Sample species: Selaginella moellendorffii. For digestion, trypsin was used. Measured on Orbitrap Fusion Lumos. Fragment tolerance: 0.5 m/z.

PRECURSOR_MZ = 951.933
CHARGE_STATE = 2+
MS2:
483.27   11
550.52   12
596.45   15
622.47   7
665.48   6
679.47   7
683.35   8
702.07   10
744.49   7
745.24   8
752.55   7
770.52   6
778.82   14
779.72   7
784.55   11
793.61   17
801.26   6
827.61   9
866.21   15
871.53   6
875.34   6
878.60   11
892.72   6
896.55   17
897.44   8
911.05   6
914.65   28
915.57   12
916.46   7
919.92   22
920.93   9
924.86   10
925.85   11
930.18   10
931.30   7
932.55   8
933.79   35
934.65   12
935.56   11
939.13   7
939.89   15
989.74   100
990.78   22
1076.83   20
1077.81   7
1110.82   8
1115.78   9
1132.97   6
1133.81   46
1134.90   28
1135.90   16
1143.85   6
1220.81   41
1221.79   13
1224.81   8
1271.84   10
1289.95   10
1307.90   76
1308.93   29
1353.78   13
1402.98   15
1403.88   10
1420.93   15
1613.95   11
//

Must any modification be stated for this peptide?
Yes, this peptide has oxidation on M4.

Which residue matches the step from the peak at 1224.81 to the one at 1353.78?
The residue mass of glutamate (E) is 129.04, which matches the gap of 128.97.

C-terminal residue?
R (arginine).

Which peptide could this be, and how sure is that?
DGYM(+15.99)ISSGSPVNEFIDR - firm, 99%

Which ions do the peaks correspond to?
550.52: y4 | 679.47: y5 | 793.61: y6 | 892.72: y7 | 989.74: y8 | 1076.83: y9 | 1133.81: y10 | 1220.81: y11 | 1307.90: y12 | 1420.93: y13 | 784.55: y14^2 | 866.21: y15^2 | 483.27: b4 | 596.45: b5 | 683.35: b6 | 770.52: b7 | 827.61: b8 | 914.65: b9 | 1110.82: b11 | 1224.81: b12 | 1353.78: b13 | 1613.95: b15 | 1115.78: y10-H2O | 1402.98: y13-H2O | 702.07: y13-H2O^2 | 665.48: b6-H2O | 752.55: b7-H2O | 896.55: b9-H2O | 897.44: b9-H2O isotope | 915.57: b9 isotope | 990.78: y8 isotope | 1077.81: y9 isotope | 1134.90: y10 isotope | 1221.79: y11 isotope | 1308.93: y12 isotope

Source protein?
40S ribosomal protein S3 (SELMODRAFT_438700, D8QYU4), residues 160 to 176; it is shared, with other genes numbering 1.

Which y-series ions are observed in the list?
y4, y5, y6, y7, y8, y9, y10, y11, y12, y13, y14 and y15.

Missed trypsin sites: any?
None were missed.